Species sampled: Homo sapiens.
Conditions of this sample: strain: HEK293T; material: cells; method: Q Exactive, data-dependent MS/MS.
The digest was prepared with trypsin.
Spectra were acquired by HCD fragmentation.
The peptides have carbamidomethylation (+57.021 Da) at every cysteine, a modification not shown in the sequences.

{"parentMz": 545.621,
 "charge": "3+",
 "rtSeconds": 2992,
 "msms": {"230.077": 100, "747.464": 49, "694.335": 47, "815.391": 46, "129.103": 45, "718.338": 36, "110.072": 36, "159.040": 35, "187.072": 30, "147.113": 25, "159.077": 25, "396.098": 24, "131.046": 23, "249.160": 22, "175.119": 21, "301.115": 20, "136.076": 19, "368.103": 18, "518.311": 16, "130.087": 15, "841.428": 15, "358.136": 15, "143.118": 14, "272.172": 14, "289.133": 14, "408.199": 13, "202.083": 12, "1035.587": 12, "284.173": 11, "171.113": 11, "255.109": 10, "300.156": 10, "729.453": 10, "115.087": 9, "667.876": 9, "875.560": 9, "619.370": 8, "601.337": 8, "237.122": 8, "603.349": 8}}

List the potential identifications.
(carb)-DAAGLECKPRPLHK (99%)

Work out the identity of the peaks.
m/z 110.072: Imm-H
m/z 129.103: y1-H2O
m/z 130.087: y1-NH3
m/z 131.046: a1
m/z 143.118: int GL-CO
m/z 147.113: y1
m/z 159.040: b1
m/z 171.113: int GL
m/z 202.083: a2
m/z 230.077: b2
m/z 284.173: y2
m/z 289.133: int CK
m/z 300.156: int GLE
m/z 301.115: b3
m/z 358.136: b4
m/z 667.876: y11++
m/z 747.464: y6
m/z 875.560: y7
m/z 1035.587: y8

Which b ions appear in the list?
b1, b2, b3 and b4.

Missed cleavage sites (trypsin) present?
Count: 0.

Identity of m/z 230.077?
The peak at m/z 230.077 is assigned to b2, which represents the first 2 residues (DA), charge 1+.

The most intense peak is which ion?
m/z: 230.077 | Ion: b2 | Description: the first 2 residues (DA), charge 1+